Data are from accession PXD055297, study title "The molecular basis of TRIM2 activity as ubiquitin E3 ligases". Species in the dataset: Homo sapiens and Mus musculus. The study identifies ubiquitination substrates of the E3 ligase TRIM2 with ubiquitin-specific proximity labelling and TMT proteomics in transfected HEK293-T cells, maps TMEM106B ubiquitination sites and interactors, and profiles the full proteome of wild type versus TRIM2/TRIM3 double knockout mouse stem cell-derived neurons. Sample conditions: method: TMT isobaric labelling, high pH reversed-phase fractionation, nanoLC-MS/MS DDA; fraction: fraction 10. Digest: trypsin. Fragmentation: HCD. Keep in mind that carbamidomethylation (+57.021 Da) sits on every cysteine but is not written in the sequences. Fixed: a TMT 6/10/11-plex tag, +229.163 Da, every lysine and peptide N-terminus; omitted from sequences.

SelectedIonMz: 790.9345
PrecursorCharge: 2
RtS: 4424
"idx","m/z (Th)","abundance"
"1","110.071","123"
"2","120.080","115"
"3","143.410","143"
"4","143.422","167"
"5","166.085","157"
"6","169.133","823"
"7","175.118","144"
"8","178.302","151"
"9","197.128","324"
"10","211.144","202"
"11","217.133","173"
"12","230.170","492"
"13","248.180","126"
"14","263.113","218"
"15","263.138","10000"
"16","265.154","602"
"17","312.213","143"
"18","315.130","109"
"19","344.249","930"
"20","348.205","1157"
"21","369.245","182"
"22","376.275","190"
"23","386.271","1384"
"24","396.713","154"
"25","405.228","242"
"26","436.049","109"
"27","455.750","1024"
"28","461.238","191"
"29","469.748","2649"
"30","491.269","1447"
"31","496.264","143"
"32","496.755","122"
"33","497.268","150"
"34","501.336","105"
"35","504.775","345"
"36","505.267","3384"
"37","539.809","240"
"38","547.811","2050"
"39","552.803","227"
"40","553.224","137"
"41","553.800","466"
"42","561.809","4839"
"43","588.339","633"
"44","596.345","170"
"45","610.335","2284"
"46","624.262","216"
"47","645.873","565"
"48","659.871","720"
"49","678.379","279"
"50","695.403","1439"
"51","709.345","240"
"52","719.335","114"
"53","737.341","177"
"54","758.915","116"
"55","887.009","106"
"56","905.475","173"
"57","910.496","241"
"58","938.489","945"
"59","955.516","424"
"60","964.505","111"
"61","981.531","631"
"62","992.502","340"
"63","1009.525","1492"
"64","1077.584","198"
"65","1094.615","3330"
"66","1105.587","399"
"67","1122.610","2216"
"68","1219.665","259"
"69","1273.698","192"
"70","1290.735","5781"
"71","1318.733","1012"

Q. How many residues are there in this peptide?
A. The peptide has 12 residues.

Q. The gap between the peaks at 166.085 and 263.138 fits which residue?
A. They sit 97.053 apart, and that matches proline (P) (residue mass 97.053).

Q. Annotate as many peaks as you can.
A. Imm-F (120.08), y1 (166.09), int PV-CO (169.13), int PV (197.13), int LP (211.14), tag ion (230.17), y2 (263.14), int NEA (315.13), b1 (386.27), b6-NH3²⁺ (461.24), b6²⁺ (469.75), b7-H2O²⁺ (496.26), b7-NH3²⁺ (496.76), b7²⁺ (505.27), b8-H2O²⁺ (552.80), int PPDNE (553.22), b8²⁺ (561.81), b9²⁺ (610.34), int PPDNEA (624.26), b10²⁺ (659.87), b4-NH3 (678.38), b4 (695.40), a6 (910.50), b6 (938.49), a7 (981.53), b7-NH3 (992.50), b7 (1009.53), a8 (1094.62), b8-NH3 (1105.59), b8 (1122.61), b9 (1219.67), a10 (1290.74), b10 (1318.73)

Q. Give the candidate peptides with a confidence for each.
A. {"RPPDNEALPVPF": "very strong"}

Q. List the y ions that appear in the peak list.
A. y1 and y2.